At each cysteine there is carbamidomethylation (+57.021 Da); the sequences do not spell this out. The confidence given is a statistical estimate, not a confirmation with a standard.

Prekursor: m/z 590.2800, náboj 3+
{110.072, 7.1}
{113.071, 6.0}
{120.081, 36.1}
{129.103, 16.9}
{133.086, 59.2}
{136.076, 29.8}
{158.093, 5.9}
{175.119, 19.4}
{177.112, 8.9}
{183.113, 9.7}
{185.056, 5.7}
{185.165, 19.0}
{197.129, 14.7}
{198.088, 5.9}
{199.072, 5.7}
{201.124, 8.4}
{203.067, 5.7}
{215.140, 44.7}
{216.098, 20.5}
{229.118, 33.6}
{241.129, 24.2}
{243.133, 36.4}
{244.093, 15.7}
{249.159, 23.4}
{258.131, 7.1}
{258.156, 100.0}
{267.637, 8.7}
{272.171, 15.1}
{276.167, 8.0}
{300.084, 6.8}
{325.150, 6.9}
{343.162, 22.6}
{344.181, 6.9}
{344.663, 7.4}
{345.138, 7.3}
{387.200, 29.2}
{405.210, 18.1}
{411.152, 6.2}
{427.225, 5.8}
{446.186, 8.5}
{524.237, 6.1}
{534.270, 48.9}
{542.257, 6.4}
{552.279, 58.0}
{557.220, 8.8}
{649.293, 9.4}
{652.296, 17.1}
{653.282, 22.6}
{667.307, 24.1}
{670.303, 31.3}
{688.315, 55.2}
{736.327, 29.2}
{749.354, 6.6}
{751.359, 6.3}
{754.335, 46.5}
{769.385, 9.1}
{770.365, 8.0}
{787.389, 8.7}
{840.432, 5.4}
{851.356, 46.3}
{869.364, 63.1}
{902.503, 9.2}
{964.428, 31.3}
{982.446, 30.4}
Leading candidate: LETTNEVIDSDFETR [99%]
PTMs: none
Monoisotopic mass: 1767.8163 Da
Intensity explained: 69%
Residues whose order the peaks leave open: L1-E2, T4-E6
Fragment ions:
{110.072, 7.1} unassigned
{113.071, 6.0} unassigned
{120.081, 36.1} immonium F
{129.103, 16.9} unassigned
{133.086, 59.2} unassigned
{136.076, 29.8} unassigned
{158.093, 5.9} y1-NH3
{175.119, 19.4} y1
{177.112, 8.9} unassigned
{183.113, 9.7} unassigned
{185.056, 5.7} DS-H2O internal
{185.165, 19.0} unassigned
{197.129, 14.7} unassigned
{198.088, 5.9} TN-H2O internal
{199.072, 5.7} unassigned
{201.124, 8.4} EV-CO internal
{203.067, 5.7} DS internal
{215.140, 44.7} a2
{216.098, 20.5} TN internal
{229.118, 33.6} EV internal
{241.129, 24.2} unassigned
{243.133, 36.4} b2
{244.093, 15.7} NE internal
{249.159, 23.4} unassigned
{258.131, 7.1} unassigned
{258.156, 100.0} y2-H2O
{267.637, 8.7} y4-H2O++
{272.171, 15.1} unassigned
{276.167, 8.0} y2
{300.084, 6.8} unassigned
{325.150, 6.9} y5-H2O++
{343.162, 22.6} NEV internal
{344.181, 6.9} b3
{344.663, 7.4} unassigned
{345.138, 7.3} TNE internal
{387.200, 29.2} y3-H2O
{405.210, 18.1} y3
{411.152, 6.2} unassigned
{427.225, 5.8} unassigned
{446.186, 8.5} ETTN internal
{524.237, 6.1} unassigned
{534.270, 48.9} y4-H2O
{542.257, 6.4} unassigned
{552.279, 58.0} y4
{557.220, 8.8} unassigned
{649.293, 9.4} y5-H2O
{652.296, 17.1} unassigned
{653.282, 22.6} unassigned
{667.307, 24.1} y5
{670.303, 31.3} b6-H2O
{688.315, 55.2} b6
{736.327, 29.2} y6-H2O
{749.354, 6.6} unassigned
{751.359, 6.3} unassigned
{754.335, 46.5} y6
{769.385, 9.1} unassigned
{770.365, 8.0} b7-NH3
{787.389, 8.7} b7
{840.432, 5.4} unassigned
{851.356, 46.3} y7-H2O
{869.364, 63.1} y7
{902.503, 9.2} unassigned
{964.428, 31.3} unassigned
{982.446, 30.4} y8

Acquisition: The origin of the sample is Homo sapiens. Enzyme: trypsin. Precursor fragmentation: HCD.